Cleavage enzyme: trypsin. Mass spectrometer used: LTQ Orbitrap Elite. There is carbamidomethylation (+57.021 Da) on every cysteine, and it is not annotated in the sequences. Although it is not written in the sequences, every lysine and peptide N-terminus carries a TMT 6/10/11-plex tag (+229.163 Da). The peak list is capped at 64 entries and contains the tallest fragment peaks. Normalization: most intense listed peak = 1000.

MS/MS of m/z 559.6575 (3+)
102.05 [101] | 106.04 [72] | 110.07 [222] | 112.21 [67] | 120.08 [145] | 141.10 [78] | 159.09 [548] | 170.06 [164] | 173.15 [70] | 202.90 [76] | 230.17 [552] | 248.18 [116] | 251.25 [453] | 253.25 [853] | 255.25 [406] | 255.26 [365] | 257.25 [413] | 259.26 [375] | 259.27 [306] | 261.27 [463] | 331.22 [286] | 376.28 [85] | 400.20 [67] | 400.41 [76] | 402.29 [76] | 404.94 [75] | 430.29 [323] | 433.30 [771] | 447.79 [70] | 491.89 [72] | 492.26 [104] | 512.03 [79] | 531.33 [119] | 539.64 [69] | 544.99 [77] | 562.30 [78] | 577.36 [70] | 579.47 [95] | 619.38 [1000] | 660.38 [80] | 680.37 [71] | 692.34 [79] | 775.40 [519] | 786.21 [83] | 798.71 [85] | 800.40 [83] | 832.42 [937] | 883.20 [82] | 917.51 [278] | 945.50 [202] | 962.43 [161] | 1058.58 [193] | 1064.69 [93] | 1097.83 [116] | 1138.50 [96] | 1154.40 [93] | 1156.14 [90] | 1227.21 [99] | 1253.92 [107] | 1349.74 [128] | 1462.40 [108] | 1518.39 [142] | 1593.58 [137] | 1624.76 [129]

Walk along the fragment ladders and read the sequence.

Taking the precursor at m/z 559.6575 with its charge of 3+, we get a neutral mass of 1675.951 Da.

The y series is read from the C-terminus and starts from water plus a proton (19.018):
y1 376.28: +357.26 = K(+229.16)
y2 433.30: +57.02 = G
y3 619.38: +186.08 = W
Subtract the last y ion from the whole peptide (MH+): 1057.58 = an unread stretch

For the b series, read from the N-terminus and start from a proton (1.007):
b1 331.22: +330.21 = T with the terminal +229.16
b2 430.29: +99.07 = V
b4 660.38: +230.09 = a gap that fits E + T, or M + V (order open)
b5 775.40: +115.02 = D
b6 832.42: +57.02 = G
b7 945.50: +113.08 = L/I
b8 1058.58: +113.08 = L/I
Gap from the last b ion to MH+ - H2O: 600.37 = an unread stretch

These steps get as far as TV<230.09>DGLLWGK, leaving the gaps open. L stands for leucine or isoleucine, which have the same mass.

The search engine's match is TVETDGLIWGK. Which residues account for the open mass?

230.09 = ET (calculated 230.090)
Whole peptide: calculated 1675.955 Da, measured 1675.951.

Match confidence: 98%
Annotation: [(102.05, "imm. E"), (159.09, "imm. W"), (230.17, "tag ion"), (331.22, "b1"), (376.28, "y1"), (402.29, "a2"), (430.29, "b2"), (433.30, "y2"), (531.33, "a3"), (619.38, "y3"), (660.38, "b4"), (775.40, "b5"), (832.42, "b6"), (917.51, "a7"), (945.50, "b7"), (1058.58, "b8")]